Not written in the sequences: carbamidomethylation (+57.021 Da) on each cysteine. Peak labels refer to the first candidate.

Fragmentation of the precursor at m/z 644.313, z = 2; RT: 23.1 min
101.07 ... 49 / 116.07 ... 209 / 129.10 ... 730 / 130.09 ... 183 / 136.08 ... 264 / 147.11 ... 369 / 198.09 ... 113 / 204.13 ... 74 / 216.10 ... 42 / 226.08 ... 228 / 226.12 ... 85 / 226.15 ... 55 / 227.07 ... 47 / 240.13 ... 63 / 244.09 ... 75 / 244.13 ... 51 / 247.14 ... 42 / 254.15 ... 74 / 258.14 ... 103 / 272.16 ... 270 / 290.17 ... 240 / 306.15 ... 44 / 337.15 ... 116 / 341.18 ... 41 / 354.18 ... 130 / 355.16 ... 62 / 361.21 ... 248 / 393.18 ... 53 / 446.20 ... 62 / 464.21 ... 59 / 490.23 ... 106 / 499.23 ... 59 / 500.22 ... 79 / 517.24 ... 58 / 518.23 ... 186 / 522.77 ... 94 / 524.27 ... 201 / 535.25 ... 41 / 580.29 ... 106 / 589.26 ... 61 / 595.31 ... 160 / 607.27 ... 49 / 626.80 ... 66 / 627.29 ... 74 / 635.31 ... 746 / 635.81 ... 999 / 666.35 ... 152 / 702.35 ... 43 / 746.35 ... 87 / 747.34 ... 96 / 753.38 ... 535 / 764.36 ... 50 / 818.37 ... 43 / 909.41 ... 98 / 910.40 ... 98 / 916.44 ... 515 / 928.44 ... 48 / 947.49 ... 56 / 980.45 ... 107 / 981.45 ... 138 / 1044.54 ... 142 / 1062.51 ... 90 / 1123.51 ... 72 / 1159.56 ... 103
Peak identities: 101.07 = a1 | 129.10 = y1-H2O | 130.09 = y1-NH3 | 136.08 = imm(Y) | 147.11 = y1 | 216.10 = a2 | 226.08 = b2-H2O | 227.07 = b2-NH3 | 244.09 = b2 | 244.13 = internal DK | 272.16 = y2-H2O | 290.17 = y2 | 306.15 = internal AAY | 354.18 = b3-H2O | 355.16 = b3-NH3 | 361.21 = y3 | 393.18 = internal YSAA | 464.21 = b8++ | 517.24 = b4-H2O | 518.23 = b4-NH3 | 522.77 = y9++ | 524.27 = y4 | 535.25 = b4 | 580.29 = y10++ | 595.31 = y5 | 635.31 = prec-H2O++ | 635.81 = prec-H2O++ 13C | 666.35 = y6 | 746.35 = b7-H2O | 747.34 = b7-NH3 | 753.38 = y7 | 764.36 = b7 | 909.41 = b8-H2O | 916.44 = y8 | 980.45 = b9-H2O | 1044.54 = y9 | 1123.51 = b10-H2O | 1159.56 = y10
Possible peptides:
- QDKYSAAYAE(me)K: strong
Mods: methylation on E10
Molecular formula: C57H86N14O20
Calculated mass: 1286.6143 Da
Share of listed intensity explained: 79%
Cleavages seen: 10 of 10
Source protein: Small ribosomal subunit protein bS6 (rpsF, A0A0H5BL28)
Location: 93-103
Observed mass: 1286.611 Da

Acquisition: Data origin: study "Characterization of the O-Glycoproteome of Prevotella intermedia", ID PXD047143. Species: Prevotella intermedia ATCC 25611 = DSM 20706. Conditions of this sample: strain: ATCC 25611. enzyme=trypsin. Analysis was carried out on Orbitrap Fusion Lumos.